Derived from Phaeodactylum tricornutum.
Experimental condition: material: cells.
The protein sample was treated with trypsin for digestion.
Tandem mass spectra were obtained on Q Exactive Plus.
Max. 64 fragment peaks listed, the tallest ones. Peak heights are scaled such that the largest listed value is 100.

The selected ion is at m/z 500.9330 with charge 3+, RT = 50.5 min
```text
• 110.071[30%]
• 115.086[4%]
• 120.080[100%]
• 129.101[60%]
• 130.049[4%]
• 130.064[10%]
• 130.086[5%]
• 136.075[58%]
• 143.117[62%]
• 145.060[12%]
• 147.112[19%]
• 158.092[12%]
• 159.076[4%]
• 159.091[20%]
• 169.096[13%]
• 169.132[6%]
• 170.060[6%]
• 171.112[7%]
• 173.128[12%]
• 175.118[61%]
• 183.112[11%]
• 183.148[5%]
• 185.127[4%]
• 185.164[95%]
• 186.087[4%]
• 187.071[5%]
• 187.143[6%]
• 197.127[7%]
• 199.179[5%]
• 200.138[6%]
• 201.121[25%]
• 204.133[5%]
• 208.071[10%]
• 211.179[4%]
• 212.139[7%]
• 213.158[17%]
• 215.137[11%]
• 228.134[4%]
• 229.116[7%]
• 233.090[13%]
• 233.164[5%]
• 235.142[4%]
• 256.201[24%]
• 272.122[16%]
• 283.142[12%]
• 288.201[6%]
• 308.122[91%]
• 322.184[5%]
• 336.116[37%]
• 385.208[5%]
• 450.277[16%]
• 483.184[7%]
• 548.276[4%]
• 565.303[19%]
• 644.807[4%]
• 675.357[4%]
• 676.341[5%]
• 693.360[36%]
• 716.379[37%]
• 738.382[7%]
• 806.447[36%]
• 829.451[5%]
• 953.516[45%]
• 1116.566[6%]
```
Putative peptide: LVD(cam)YFLQDFKR, probability 75%; or (cam)-LVDYFLQDFKR, probability 10%
Localization is not certain.
From protein: Protein heat shock protein Hsp70 (HSP70A, B7FQ84); Position in protein: 238-248; Precursor neutral mass: 1499.777 Da
Peak assignments, assuming the first: 120.080 is imm. F, 185.164 is a2, 308.122 is internal D(cam)Y-CO, 175.118 is y1, 136.075 is imm. Y, 953.516 is y7, 336.116 is internal D(cam)Y, 693.360 is y5, 806.447 is y6, 565.303 is y4, 213.158 is b2, 450.277 is y3, 272.122 is internal VD(cam), 158.092 is y1-NH3, 483.184 is internal D(cam)YF, 1116.566 is y8, 385.208 is b3, 676.341 is y5-NH3, 644.807 is y9^2, 548.276 is b4, 675.357 is y5-H2O